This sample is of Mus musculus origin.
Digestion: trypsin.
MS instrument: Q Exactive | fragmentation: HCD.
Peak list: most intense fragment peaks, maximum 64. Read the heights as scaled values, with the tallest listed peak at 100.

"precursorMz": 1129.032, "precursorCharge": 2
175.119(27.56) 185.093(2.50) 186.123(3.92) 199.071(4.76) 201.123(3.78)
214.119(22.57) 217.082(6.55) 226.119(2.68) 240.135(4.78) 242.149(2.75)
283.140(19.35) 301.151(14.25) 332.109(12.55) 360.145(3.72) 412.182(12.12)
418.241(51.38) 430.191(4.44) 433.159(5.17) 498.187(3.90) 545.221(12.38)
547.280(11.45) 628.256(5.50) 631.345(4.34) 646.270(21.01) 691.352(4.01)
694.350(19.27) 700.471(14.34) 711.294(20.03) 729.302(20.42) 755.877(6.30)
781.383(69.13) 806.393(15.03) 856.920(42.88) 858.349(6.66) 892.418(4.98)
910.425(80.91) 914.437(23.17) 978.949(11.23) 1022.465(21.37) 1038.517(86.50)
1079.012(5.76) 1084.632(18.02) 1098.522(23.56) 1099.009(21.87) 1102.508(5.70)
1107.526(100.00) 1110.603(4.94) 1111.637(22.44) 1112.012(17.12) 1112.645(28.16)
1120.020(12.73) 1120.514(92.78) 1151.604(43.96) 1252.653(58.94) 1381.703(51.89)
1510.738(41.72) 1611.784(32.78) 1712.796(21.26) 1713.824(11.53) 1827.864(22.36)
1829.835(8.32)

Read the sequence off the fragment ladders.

The precursor m/z of 1129.032 at charge 2+ translates to a neutral mass of 2256.049 Da.

The y ladder begins at 19.018 (water plus a proton) and is read from the C-terminus:
y1 175.119: +156.101 = R
y? 418.241: +243.122 = a gap that fits D + K, or R + S (order open)
y? 547.280: +129.039 = E
y? 694.350: +147.070 = F
y? 781.383: +87.033 = S
y? 910.425: +129.042 = E
y? 1038.517: +128.092 = K
y? 1151.604: +113.087 = L/I
y? 1252.653: +101.049 = T
y? 1381.703: +129.050 = E
y? 1510.738: +129.035 = E
y? 1611.784: +101.046 = T
y? 1827.864: +216.080 = a gap that fits D + T, or E + S (order open)
From: last y ion; to: whole peptide (MH+); difference: 429.19 = an unread stretch

b-ion series, N-terminus onward, starting at 1.007 (a proton):
b2 214.119: +213.112 = a gap that fits G + R, or N + V (order open)
b3 301.151: +87.032 = S
b4 430.191: +129.040 = E
b5 545.221: +115.030 = D
b6 646.270: +101.049 = T

Result: [213.112]SEDTTEETLKESFE[243.122]R, incomplete where a mass is shown. L is written for L/I.

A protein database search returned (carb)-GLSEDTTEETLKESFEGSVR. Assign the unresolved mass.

The gap of 213.112 is (carb)-GL, calculated 213.111.
The gap of 243.122 is GSV, calculated 243.122.
The whole peptide comes to 2256.039 Da, against 2256.049 measured.

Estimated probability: 85%
Assigned peaks: y1 = 175.119; a2 = 186.123; internal SE-H2O = 199.071; internal LS = 201.123; b2 = 214.119; internal SE = 217.082; b3-H2O = 283.140; b3 = 301.151; internal SED = 332.109; b4-H2O = 412.182; y4 = 418.241; b4 = 430.191; internal SEDT = 433.159; b5 = 545.221; y5 = 547.280; b6-H2O = 628.256; b6 = 646.270; y12++ = 691.352; y6 = 694.350; b7-H2O = 729.302; y13++ = 755.877; y7 = 781.383; y14++ = 806.393; y15++ = 856.920; b8-H2O = 858.349; y8-H2O = 892.418; y8 = 910.425; y16++ = 914.437; y17++ = 978.949; y18++ = 1022.465; y9 = 1038.517; y19++ = 1079.012; precursor-H2O++ = 1120.020; precursor-NH3++ = 1120.514; y10 = 1151.604; y11 = 1252.653; y12 = 1381.703; y13 = 1510.738; y14 = 1611.784; y16 = 1827.864